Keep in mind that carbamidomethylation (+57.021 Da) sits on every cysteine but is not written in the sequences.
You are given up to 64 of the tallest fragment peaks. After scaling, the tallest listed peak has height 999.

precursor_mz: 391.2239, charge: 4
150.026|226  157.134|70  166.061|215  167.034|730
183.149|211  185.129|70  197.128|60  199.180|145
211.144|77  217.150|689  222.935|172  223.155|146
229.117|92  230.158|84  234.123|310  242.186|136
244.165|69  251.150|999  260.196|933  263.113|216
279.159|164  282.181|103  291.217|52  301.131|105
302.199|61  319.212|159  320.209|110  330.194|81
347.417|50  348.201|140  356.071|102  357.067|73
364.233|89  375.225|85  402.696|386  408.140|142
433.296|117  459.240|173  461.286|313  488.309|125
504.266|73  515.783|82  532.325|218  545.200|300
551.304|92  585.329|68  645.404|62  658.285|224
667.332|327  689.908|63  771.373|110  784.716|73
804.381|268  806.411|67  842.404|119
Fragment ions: internal LA-CO at 157.134 | internal PL-CO at 183.149 | internal LA at 185.129 | internal PL at 211.144 | a2 at 223.155 | internal DL at 229.117 | y2-H2O at 242.186 | b2 at 251.150 | y2 at 260.196 | internal PLA at 282.181 | internal HY at 301.131 | a3 at 320.209 | b3-H2O at 330.194 | b3 at 348.201 | internal LLH at 364.233 | y3 at 375.225 | y6^2 at 402.696 | internal YED at 408.140 | y7^2 at 459.240 | b4 at 461.286 | y4 at 504.266 | y8^2 at 515.783 | b5 at 532.325 | internal HYED at 545.200 | y9^2 at 551.304 | b10-H2O^2 at 585.329 | b6 at 645.404 | y5 at 667.332 | y6 at 804.381
Top hit: IHPLALLHYEDLK (high, 99%)
Error: +0.1 ppm | Intensity explained: 57% | Backbone bonds with an ion: 10 of 12 | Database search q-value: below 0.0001 | Source protein: Phosphoenolpyruvate synthase (ppsA, O67899) | Protein's organism: Aquifex aeolicus | Observed mass: 1560.866 Da

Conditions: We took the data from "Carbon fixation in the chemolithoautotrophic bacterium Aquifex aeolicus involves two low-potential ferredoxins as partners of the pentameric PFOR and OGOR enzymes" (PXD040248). Sample from Aquifex aeolicus. Conditions of this sample: strain: VF5; material: cells; medium: SME mineral medium with thiosulfate under H2/CO2; time: late exponential phase; extract: total protein extract (5% SDS), S-Trap digestion. The proteins had been digested by trypsin. Acquisition: HCD on Q Exactive.